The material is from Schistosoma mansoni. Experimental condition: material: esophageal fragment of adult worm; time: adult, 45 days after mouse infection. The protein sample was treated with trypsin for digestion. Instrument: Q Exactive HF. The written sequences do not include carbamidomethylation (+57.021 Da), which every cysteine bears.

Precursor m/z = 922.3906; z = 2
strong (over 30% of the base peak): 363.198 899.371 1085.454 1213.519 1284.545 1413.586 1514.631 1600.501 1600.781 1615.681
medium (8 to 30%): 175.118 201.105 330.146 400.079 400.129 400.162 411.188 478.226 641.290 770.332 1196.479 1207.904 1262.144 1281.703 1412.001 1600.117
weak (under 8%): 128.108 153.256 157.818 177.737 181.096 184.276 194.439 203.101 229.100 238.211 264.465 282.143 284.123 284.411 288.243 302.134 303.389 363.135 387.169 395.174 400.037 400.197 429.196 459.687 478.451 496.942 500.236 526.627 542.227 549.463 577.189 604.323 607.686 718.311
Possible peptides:
* MPTTEAQWEEYDSTR (0.99)
Calculated mass: 1842.7730 Da | Precursor mass error: -3.5 ppm | Backbone bonds with an ion: 12 of 14 | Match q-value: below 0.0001 | Protein: Innexin (inx, A0A3Q0KNK2) | Position in protein: 88-102 | Precursor neutral mass: 1842.767 Da | Order not shown by the fragments: M1-P2, S13-T14
Peak identities: 175.118 y1; 201.105 a2; 203.101 int. TT; 229.100 b2; 284.123 int. TEA-H2O; 302.134 int. TEA; 330.146 b3; 363.198 y3; 429.196 int. PTTE; 478.226 y4; 500.236 int. PTTEA; 542.227 b5-H2O; 641.290 y5; 770.332 y6; 899.371 y7; 1085.454 y8; 1196.479 y9-NH3; 1213.519 y9; 1284.545 y10; 1413.586 y11; 1514.631 y12; 1615.681 y13